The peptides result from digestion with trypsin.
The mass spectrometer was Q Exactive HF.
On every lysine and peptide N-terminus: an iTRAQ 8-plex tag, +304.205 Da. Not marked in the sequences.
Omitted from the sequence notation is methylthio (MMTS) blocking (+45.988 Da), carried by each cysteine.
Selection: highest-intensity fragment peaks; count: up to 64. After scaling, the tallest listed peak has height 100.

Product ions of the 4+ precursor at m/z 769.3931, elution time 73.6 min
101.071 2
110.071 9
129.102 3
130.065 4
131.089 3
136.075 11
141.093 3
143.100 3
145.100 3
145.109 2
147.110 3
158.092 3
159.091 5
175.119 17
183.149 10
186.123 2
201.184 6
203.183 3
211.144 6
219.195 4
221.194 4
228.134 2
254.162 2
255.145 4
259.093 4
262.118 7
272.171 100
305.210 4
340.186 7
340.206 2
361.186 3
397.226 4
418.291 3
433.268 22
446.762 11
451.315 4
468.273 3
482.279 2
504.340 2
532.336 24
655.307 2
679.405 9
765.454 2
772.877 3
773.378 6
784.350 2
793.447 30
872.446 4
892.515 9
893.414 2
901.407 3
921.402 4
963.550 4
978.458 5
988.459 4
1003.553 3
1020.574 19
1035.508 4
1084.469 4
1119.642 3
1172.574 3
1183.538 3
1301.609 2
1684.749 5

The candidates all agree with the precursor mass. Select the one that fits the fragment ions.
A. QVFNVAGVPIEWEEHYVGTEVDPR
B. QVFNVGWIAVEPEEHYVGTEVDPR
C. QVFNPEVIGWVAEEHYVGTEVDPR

Answer: A
Matches (b and y ions) = 16 for A, 12 for B and 11 for C.

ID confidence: confident
Assignments: {"175.119": "y1", "272.171": "y2", "773.378": "y7", "872.446": "y8", "1035.508": "y9", "1172.574": "y10", "1301.609": "y11", "978.458": "y16^2", "433.268": "b1", "532.336": "b2", "679.405": "b3", "793.447": "b4", "892.515": "b5", "963.550": "b6", "1020.574": "b7", "1119.642": "b8", "158.092": "y1-NH3", "254.162": "y2-H2O", "255.145": "y2-NH3", "1003.553": "b7-NH3", "504.340": "a2", "765.454": "a4", "183.149": "internal PI-CO", "211.144": "internal PI", "228.134": "internal VAG", "259.093": "internal EE", "262.118": "internal FN", "340.186": "internal PIE", "361.186": "internal VFN", "655.307": "internal PIEWE", "784.350": "internal PIEWEE", "101.071": "imm(Q)", "110.071": "imm(H)", "136.075": "imm(Y)", "159.091": "imm(W)", "305.210": "cleaved tag"}